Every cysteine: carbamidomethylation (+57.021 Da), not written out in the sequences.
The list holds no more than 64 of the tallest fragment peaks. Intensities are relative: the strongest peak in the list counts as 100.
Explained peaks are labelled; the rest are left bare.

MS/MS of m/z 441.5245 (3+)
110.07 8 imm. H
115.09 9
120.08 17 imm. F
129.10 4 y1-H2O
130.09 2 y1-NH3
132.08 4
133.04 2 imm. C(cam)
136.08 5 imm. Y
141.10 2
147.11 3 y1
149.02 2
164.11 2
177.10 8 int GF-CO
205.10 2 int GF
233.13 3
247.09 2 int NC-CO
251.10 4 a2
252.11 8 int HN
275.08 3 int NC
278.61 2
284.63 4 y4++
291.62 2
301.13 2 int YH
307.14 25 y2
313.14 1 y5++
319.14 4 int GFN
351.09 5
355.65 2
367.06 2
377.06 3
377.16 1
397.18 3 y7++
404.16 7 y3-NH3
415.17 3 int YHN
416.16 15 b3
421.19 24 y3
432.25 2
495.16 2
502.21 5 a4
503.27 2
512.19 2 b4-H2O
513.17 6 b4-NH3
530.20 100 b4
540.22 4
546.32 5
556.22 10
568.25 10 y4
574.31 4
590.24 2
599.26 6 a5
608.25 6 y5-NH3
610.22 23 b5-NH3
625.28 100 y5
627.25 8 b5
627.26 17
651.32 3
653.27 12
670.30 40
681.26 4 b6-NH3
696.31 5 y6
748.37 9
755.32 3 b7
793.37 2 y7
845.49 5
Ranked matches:
- DYHNPAGFNCK [99%]
Precursor error: +0.5 ppm
Source protein: RNA transcription, translation and transport factor protein (RTRAF, Q9Y224)
Position in protein: 10-20
Organism: Homo sapiens
Measured neutral mass: 1321.552 Da

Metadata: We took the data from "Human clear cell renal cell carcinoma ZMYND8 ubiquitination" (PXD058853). Origin (species): Homo sapiens. Sample conditions: strain: HEK293T; material: cell lysate immunoprecipitate; genotype: overexpression of tagged ZMYND8, ubiquitin and SPOP. Proteolytic enzyme: trypsin. The instrument in this experiment was LTQ Orbitrap Elite. Fragment peaks have been charge-reduced to 1+ wherever their charge could be determined.